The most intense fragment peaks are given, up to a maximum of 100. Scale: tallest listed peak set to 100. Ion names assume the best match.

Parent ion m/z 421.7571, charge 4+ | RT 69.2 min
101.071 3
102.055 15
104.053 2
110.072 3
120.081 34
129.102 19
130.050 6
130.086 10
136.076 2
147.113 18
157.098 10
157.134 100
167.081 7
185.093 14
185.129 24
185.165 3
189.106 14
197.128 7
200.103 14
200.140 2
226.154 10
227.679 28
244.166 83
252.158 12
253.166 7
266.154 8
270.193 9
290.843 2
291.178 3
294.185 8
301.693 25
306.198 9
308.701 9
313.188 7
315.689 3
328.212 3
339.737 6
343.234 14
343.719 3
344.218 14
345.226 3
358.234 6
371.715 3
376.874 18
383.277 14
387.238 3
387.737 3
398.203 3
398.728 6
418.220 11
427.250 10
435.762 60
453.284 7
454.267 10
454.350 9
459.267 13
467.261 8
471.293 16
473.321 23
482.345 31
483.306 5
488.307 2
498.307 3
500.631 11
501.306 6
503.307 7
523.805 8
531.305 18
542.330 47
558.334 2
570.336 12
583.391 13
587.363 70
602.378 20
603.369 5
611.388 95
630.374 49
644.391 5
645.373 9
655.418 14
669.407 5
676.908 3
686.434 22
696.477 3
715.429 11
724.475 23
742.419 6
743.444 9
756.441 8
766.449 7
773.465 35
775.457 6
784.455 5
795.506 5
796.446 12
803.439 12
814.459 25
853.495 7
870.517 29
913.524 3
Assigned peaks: 147.113 [y1 +K], 473.321 [y4 +GIR], 587.363 [y5 +N], 294.185 [y5²⁺], 686.434 [y6 +V], 343.719 [y6²⁺], 773.465 [y7 +S], 387.238 [y7²⁺], 870.517 [y8 +P], 435.762 [y8²⁺], 290.843 [y8³⁺], 676.908 [y12²⁺], 500.631 [y13³⁺ +F], 185.129 [b2 +AL], 715.429 [b6], 129.102 [y1-H2O], 130.086 [y1-NH3], 200.140 [y3-NH3²⁺], 570.336 [y5-NH3], 669.407 [y6-NH3], 756.441 [y7-NH3], 853.495 [y8-NH3], 427.250 [y8-NH3²⁺], 157.134 [a2], 398.203 [int PSVN], 418.220 [int FNR], 483.306 [int NRLV], 531.305 [int LFNR], 120.081 [imm. F]
Possible identities:
- ALFNRLVPSVNGIRK | 0.99
Modified residues: none | Molecular formula: C76H130N24O19 | Monoisotopic mass: 1682.9944 Da | Mass error: +2.9 ppm | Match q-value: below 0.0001 | From protein: C-1-tetrahydrofolate synthase, cytoplasmic (Mthfd1, Q922D8) | Taxon: Mus musculus | Residues the ladder does not order: A1-L2, N4-L6, G12-R14
Probably mixed in: LRLVEIAQVPK [z=3] - 244.166 [y2], 270.193 [b2], 343.234 [y3], 383.277 [b3], 471.293 [y4], 482.345 [b4], 542.330 [y5], 611.388 [b5], 655.418 [y6], 724.475 [b6], 784.455 [y7], 795.506 [b7]

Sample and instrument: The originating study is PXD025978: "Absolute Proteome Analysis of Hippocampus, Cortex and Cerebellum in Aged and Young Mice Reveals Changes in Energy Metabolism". The sample is from Mus musculus. The sample: strain: C57BL/10J; extract: SDS lysate, MED FASP LysC and trypsin digest. Protein digestion was performed with trypsin. Acquisition details: instrument Q Exactive HF, fragmentation HCD.